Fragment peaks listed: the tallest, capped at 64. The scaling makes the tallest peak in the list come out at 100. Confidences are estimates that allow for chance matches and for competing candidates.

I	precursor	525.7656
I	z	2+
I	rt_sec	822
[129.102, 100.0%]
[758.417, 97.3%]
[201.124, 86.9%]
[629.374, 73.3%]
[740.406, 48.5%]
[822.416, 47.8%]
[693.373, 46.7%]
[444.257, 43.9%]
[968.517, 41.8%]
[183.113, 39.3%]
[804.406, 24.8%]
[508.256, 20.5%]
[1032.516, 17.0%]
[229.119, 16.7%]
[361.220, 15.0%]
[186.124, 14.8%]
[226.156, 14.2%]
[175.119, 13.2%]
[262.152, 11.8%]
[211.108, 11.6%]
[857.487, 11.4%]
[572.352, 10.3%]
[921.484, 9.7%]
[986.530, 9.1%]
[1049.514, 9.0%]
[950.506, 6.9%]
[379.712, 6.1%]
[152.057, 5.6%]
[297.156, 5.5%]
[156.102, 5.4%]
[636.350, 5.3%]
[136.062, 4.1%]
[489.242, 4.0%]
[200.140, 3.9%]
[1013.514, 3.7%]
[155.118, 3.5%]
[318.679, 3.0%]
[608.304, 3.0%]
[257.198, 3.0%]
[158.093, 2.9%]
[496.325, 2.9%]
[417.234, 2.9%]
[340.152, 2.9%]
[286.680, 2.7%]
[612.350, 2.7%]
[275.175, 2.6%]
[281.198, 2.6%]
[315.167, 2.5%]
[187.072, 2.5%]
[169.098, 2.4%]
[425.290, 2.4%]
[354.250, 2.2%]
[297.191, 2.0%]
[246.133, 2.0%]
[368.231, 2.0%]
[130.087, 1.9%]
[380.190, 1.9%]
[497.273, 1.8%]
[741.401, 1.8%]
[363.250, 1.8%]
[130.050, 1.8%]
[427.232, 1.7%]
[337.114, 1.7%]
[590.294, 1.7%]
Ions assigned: y1-NH3 at 158.09, y1 at 175.12, a2 at 201.12, b2-H2O at 211.11, b2 at 229.12, y2 at 262.15, y5-CH4SO^2+ at 286.68, internal EGK-H2O at 297.16, internal EGK at 315.17, y5^2+ at 318.68, b3-H2O at 340.15, y3 at 361.22, y4-CH4SO at 444.26, y4 at 508.26, y5-CH4SO at 572.35, y6-CH4SO at 629.37, y5 at 636.35, y6 at 693.37, y7-CH4SO at 758.42, y7-H2O at 804.41, y7 at 822.42, y8-CH4SO at 857.49, y8 at 921.48
Proposed sequence: EVEGKM[Oxidation]VSR (secure)
Calculated mass: 1049.5175 Da | Precursor mass error: -0.9 ppm | Backbone bonds with an ion: 8 of 8 | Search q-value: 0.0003 | Protein match: Translationally-controlled tumor protein (TPT1, P13693) | Residues: 30-38 | Organism: Homo sapiens | Neutral mass: 1049.517 Da | Order not fixed by the main ion series: none

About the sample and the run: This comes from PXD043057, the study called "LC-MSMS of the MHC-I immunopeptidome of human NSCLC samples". Sampled organism(s): Homo sapiens. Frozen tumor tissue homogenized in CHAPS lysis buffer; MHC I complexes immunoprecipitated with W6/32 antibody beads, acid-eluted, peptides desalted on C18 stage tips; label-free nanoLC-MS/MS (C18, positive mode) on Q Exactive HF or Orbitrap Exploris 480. Experimental condition: material: lung tumor tissue; clinical group: non-small cell lung carcinoma; extract: MHC class I immunoprecipitation (W6/32), eluted peptides. Enzyme: none (no digestion step).